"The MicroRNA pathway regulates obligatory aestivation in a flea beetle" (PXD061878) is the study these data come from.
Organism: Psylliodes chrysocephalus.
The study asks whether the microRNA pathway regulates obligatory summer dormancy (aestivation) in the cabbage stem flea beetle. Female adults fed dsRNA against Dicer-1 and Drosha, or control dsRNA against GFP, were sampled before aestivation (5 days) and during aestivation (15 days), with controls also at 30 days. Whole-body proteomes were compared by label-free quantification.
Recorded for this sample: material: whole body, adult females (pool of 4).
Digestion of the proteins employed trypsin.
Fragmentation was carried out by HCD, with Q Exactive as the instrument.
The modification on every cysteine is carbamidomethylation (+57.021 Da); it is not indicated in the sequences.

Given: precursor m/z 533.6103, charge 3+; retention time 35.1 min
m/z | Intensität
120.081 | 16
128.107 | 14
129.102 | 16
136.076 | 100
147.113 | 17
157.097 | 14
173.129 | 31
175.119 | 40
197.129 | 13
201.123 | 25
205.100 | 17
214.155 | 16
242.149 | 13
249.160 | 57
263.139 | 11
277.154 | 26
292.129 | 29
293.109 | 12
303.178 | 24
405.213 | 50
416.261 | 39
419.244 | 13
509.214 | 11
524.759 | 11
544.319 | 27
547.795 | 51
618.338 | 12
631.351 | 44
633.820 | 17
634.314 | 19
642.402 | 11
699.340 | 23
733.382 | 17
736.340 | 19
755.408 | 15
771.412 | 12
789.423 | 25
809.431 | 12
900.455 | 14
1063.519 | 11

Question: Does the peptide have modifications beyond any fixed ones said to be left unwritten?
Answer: None to report.

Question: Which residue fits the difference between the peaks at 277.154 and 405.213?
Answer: Subtraction gives 128.059, which matches the residue mass of glutamine (Q) (128.059).

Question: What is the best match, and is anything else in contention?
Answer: {"IYQIYEGTSQIQR": 0.99}

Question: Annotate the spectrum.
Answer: 175.119 y1 | 303.178 y2 | 416.261 y3 | 544.319 y4 | 631.351 y5 | 789.423 y7 | 277.154 b2 | 405.213 b3 | 771.412 y7-H2O | 900.455 y8-H2O | 1063.519 y9-H2O | 249.160 a2 | 214.155 QI-CO internal | 242.149 QI internal | 292.129 YQ internal | 136.076 imm(Y)

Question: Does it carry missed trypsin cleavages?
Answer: Count: 0.

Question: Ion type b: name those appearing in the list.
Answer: b2 and b3.

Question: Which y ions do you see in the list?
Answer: y1, y2, y3, y4, y5 and y7.

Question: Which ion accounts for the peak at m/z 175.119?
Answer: m/z 175.119 is assigned as y1, that is, the last residue (R), charge 1+.